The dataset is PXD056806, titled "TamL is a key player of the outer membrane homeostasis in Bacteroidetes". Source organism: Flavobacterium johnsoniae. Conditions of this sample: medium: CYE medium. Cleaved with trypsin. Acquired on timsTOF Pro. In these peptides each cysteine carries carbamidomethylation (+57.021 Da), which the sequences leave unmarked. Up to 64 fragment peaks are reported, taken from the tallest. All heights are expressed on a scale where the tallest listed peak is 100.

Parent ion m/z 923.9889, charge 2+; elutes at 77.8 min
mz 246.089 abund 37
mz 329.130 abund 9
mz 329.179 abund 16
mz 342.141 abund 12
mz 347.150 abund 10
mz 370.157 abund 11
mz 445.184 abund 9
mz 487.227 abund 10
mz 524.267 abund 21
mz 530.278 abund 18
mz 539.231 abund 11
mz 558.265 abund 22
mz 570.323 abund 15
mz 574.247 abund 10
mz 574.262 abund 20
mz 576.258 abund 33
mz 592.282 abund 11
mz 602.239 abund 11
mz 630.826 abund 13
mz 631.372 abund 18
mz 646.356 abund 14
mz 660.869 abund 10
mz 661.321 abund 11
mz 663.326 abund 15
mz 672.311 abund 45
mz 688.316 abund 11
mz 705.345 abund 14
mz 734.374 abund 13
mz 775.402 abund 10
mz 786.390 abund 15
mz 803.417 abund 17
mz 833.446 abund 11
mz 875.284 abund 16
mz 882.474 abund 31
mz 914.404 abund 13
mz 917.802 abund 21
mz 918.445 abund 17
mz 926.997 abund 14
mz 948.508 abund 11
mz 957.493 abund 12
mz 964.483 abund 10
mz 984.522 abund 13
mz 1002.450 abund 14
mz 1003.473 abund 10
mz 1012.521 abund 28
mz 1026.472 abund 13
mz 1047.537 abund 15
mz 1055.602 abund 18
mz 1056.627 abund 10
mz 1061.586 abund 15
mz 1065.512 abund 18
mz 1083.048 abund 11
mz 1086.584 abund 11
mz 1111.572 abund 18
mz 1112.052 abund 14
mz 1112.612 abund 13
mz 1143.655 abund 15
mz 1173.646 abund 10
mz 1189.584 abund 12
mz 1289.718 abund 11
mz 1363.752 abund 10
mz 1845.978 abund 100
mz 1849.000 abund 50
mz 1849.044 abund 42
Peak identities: {"1055.602": "y10", "1289.718": "y12", "487.227": "b5", "558.265": "b6", "705.345": "b7"}
Top candidate: GVGCIAFSPLAQGLLTDK
Probability correct: 60%
Could also be: something else 40%
Precursor neutral mass: 1845.963 Da
Likely co-fragmented peptide: VDQSELILNVPDFVTR, charge 2, m/z 922.99; its peaks: b6 672.311, y6 734.374, y7 833.446, b9 1012.521